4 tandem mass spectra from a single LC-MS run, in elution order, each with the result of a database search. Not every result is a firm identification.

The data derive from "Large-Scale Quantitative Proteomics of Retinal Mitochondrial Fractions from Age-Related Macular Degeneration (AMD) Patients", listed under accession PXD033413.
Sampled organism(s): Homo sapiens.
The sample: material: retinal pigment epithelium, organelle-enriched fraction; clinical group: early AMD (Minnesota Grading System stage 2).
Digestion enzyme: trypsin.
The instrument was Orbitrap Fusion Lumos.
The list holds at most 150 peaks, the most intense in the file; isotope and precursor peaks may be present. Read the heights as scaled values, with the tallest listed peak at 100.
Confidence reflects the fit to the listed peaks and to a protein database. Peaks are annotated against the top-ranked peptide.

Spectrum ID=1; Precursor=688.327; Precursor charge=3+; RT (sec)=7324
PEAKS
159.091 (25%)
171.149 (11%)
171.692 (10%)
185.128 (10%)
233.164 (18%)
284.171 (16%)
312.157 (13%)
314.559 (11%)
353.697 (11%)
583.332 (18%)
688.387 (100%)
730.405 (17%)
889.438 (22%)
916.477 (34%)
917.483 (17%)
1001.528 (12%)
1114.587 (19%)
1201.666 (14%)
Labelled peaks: 159.091 -> W immonium; 284.171 -> y2; 583.332 -> y4; 730.405 -> y5; 916.477 -> y6; 917.483 -> y6 M+1
Peptide candidates:
  IC[Carbamidomethyl]EEDNTSVVWFWLHK, probability 0.90
Source protein: Cytochrome c oxidase subunit 5B, mitochondrial (COX5B, P10606)
Residues: 92-107
Cleavage: one end was not made by the enzyme

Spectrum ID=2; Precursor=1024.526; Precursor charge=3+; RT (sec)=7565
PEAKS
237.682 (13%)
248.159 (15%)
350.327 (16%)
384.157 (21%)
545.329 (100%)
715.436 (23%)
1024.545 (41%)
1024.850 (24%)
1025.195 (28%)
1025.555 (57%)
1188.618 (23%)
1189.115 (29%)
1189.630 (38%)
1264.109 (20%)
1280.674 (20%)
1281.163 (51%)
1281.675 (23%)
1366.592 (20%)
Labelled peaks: 248.159 -> y2; 384.157 -> b3; 545.329 -> y5; 715.436 -> y7; 1188.618 -> y23 2+; 1189.115 -> y23 2+ M+1; 1264.109 -> b24 2+; 1280.674 -> y25 2+; 1366.592 -> b13
Peptide candidates:
  YGYKPSPPN[Deamidated]GC[Carbamidomethyl]GSPLFGVHLNIGIPSLTK, probability 0.65
  YGYKPSPPNGC[Carbamidomethyl]GSPLFGVHLN[Deamidated]IGIPSLTK, probability 0.05
The site of the modification is ambiguous.

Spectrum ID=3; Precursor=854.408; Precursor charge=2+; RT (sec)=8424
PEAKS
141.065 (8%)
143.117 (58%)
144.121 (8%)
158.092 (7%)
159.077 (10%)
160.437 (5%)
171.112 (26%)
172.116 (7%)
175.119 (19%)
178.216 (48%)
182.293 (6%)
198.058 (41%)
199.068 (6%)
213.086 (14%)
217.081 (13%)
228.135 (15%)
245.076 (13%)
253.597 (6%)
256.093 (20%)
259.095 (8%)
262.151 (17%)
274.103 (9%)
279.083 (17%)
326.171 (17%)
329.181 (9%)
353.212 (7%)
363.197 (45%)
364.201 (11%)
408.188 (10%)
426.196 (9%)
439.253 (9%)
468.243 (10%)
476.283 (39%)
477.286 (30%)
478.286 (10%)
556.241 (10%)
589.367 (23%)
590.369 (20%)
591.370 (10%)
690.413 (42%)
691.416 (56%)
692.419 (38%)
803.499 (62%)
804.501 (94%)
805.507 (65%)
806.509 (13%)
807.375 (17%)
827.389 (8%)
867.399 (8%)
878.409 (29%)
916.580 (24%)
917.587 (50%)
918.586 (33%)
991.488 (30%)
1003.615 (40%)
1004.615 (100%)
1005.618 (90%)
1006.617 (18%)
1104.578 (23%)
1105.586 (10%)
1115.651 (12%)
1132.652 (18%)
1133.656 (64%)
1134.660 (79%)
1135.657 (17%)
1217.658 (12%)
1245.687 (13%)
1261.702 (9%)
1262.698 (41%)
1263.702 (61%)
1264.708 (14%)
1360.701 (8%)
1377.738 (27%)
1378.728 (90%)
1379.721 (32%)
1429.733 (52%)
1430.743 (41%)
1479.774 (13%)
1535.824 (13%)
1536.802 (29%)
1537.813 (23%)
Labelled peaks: 158.092 -> y1-NH3; 175.119 -> y1; 279.083 -> b2; 807.375 -> y7; 878.409 -> y8; 991.488 -> y9; 1104.578 -> y10; 1105.586 -> y10 M+1; 1217.658 -> y11; 1429.733 -> y13; 1430.743 -> y13 M+1
Peptide candidates:
  MM[Oxidation]PDILLALTDDMGR, probability 0.65
  M[Oxidation]MPDILLALTDDMGR, probability 0.20
The site of the modification is ambiguous.
Source protein: Lecithin retinol acyltransferase (LRAT, O95237)
Residues: 73-87

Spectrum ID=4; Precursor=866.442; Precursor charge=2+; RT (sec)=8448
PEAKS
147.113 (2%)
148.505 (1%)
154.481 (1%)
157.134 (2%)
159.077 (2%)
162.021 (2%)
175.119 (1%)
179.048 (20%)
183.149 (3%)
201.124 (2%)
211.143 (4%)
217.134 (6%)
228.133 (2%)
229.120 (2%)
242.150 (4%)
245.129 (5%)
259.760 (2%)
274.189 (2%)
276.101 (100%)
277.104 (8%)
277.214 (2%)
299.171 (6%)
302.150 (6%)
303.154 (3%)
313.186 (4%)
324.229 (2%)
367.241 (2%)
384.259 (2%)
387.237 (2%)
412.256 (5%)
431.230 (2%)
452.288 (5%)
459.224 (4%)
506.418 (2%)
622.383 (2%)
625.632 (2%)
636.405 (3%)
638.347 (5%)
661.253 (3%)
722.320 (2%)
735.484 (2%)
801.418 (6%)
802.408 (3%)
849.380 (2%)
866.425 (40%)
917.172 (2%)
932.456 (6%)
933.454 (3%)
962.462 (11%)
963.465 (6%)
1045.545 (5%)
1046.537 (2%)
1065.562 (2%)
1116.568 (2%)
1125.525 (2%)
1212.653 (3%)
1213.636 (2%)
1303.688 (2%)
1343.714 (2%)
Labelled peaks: 157.134 -> a2; 179.048 -> y1; 183.149 -> internal PL-CO; 211.143 -> internal PL; 228.133 -> internal GAV; 242.150 -> b3; 276.101 -> y2; 277.104 -> y2 M+1; 299.171 -> internal IQG; 313.186 -> b4; 324.229 -> internal PLI; 384.259 -> a5; 412.256 -> b5; 452.288 -> internal PLIQ; 622.383 -> b7; 638.347 -> internal PLIQGE; 735.484 -> b8; 1212.653 -> b12; 1343.714 -> b13
Peptide candidates:
  AIGAVPLIQGEYMIPC[Carbamidomethyl], probability 0.99
Source protein: Cathepsin D (CTSD, P07339)
Residues: 314-329
Cleavage: one end was not made by the enzyme